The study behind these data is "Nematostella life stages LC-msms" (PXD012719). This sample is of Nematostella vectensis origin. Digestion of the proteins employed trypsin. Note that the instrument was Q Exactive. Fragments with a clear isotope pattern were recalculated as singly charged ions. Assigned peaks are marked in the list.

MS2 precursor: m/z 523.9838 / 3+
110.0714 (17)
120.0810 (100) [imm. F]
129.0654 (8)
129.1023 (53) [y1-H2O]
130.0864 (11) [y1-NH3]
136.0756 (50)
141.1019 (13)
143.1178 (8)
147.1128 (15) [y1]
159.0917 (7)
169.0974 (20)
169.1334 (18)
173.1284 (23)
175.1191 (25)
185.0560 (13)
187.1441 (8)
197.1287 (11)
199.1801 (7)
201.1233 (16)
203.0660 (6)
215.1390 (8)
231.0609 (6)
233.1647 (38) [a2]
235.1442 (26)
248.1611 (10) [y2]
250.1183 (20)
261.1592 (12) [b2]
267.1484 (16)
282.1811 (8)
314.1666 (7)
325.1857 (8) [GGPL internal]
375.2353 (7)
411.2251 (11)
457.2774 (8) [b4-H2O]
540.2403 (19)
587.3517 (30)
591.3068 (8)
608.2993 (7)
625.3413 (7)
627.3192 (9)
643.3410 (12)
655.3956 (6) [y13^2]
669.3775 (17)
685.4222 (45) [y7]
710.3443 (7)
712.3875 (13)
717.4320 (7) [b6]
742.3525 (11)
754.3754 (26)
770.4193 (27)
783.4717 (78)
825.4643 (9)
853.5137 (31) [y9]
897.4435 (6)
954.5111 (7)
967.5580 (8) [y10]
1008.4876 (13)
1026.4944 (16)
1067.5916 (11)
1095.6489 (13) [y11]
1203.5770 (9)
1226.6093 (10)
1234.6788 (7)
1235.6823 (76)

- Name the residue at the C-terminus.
  It is lysine (K).

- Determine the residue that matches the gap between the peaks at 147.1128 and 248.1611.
  Subtraction gives 101.0483, which matches the residue mass of threonine (T) (101.0477).

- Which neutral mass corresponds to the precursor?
  1568.930 Da, i.e. (m/z − 1.00728) × 3.

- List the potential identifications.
  LFTLKNPAGGPLITK, probability 0.99